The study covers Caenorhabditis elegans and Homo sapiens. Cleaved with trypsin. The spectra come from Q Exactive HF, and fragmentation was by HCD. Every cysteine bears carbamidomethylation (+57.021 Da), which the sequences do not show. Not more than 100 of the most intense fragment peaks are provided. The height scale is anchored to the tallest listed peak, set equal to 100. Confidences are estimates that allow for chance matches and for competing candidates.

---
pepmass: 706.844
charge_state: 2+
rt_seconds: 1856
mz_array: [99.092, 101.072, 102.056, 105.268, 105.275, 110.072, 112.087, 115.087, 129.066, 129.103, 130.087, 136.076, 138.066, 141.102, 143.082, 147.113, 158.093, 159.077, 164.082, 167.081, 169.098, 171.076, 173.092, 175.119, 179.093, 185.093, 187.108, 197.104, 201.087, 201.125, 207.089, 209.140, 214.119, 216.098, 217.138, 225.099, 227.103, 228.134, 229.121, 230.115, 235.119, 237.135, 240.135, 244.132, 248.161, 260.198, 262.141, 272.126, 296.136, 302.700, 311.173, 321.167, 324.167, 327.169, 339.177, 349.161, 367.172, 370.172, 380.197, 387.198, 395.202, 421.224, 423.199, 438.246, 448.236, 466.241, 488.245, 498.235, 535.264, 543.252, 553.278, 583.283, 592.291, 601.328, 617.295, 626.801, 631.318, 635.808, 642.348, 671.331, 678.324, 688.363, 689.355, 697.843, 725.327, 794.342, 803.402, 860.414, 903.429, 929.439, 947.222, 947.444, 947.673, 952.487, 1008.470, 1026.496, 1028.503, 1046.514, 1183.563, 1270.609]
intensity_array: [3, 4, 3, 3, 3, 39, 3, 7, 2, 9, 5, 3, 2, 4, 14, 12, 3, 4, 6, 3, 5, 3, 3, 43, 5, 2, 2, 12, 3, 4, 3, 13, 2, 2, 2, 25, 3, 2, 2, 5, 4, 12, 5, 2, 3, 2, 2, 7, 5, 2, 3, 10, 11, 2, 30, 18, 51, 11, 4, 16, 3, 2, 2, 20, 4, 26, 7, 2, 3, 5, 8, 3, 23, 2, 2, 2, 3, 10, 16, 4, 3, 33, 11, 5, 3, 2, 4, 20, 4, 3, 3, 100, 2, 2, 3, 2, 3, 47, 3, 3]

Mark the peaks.
175.119: y_1 +R | 387.198: y_3 +PD | 488.245: y_4 +T | 601.328: y_5 +L | 688.363: y_6 +S | 803.402: y_7 +D | 860.414: y_8 +G | 947.444: y_9 +S | 1046.514: y_10 +V | 1183.563: y_11 +H | 592.291: y_11++ | 1270.609: y_12 +S | 635.808: y_12++ | 671.331: y_13++ +A | 143.082: b_2 +AA | 230.115: b_3 +S | 367.172: b_4 +H | 466.241: b_5 +V | 553.278: b_6 +S | 725.327: b_8 +GD | 1026.496: b_11 +SLT | 158.093: y_1-NH3 | 370.172: y_3-NH3 | 929.439: y_9-H2O | 1028.503: y_10-H2O | 583.283: y_11-H2O++ | 626.801: y_12-H2O++ | 349.161: b_4-H2O | 448.236: b_5-H2O | 535.264: b_6-H2O | 794.342: b_9-H2O | 1008.470: b_11-H2O | 115.087: a_2 | 339.177: a_4 | 438.246: a_5 | 697.843: p-H2O++ | 159.077: internal AS | 169.098: internal VS-H2O | 187.108: internal VS | 197.104: internal SH-CO | 201.125: internal SL | 207.089: internal SH-H2O | 209.140: internal HV-CO | 225.099: internal SH | 237.135: internal HV | 244.132: internal VSG | 296.136: internal ASH | 324.167: internal SHV | 395.202: internal ASHV | 110.072: imm H | 112.087: imm R-NH3

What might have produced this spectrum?
AASHVSGDSLTPDR
How sure: 99%
Other possibilities: none

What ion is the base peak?
Assignment for m/z 947.444: y_9, i.e. the last 9 residues (SGDSLTPDR), charge 1+.

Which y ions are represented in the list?
y1, y3, y4, y5, y6, y7, y8, y9, y10, y11, y12 and y13.

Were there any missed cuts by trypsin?
It has none.